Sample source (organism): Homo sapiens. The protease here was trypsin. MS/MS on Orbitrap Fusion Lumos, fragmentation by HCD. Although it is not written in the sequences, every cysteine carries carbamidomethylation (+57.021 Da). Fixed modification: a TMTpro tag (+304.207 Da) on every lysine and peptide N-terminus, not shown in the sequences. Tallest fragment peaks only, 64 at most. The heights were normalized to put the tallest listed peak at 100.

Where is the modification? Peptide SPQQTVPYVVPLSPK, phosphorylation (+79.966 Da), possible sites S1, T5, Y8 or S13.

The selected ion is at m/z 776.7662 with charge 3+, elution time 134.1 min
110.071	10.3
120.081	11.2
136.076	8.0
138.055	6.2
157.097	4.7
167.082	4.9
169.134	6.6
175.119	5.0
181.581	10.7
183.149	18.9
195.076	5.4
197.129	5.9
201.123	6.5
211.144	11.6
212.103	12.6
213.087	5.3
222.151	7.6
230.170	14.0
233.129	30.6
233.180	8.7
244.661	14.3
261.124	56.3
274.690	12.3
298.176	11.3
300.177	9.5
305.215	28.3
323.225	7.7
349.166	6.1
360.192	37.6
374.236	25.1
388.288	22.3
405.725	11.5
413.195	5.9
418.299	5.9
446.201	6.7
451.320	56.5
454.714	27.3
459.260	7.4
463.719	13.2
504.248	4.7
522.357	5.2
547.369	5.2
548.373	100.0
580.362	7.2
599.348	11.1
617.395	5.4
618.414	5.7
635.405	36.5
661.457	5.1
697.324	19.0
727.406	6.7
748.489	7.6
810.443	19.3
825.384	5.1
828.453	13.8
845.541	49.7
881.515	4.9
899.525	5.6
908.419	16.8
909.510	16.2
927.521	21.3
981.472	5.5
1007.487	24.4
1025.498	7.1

Answer: S1 (S(+79.97)PQQTVPYVVPLSPK). The modification must be on S1, not on T5, to fit b3 at 697.324 and b4 at 825.384. Modification at S1 explains b3 at 697.324, b4 at 825.384 and b6 at 1025.498; modification at Y8 does not. The ions y3 at 635.405, b3 at 697.324 and y5 at 845.541 fit S1 and not S13.

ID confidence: firm, 99%
Assigned peaks:
* 136.076 = Y immonium
* 169.134 = int(VP-CO)
* 183.149 = int(PL-CO)
* 197.129 = int(VP)
* 201.123 = int(TV)
* 211.144 = int(PL)
* 233.129 = int(PY-CO)
* 261.124 = int(PY)
* 274.690 = y2++
* 298.176 = int(TVP)
* 305.215 = whole tag
* 360.192 = int(VPY)
* 451.320 = y1
* 459.260 = int(VPYV)
* 548.373 = y2
* 599.348 = b3-H3PO4
* 617.395 = y3-H2O
* 635.405 = y3
* 697.324 = b3
* 727.406 = b4-H3PO4
* 748.489 = y4
* 825.384 = b4
* 828.453 = b5-H3PO4
* 845.541 = y5
* 908.419 = b5-H2O
* 927.521 = b6-H3PO4
* 1007.487 = b6-H2O
* 1025.498 = b6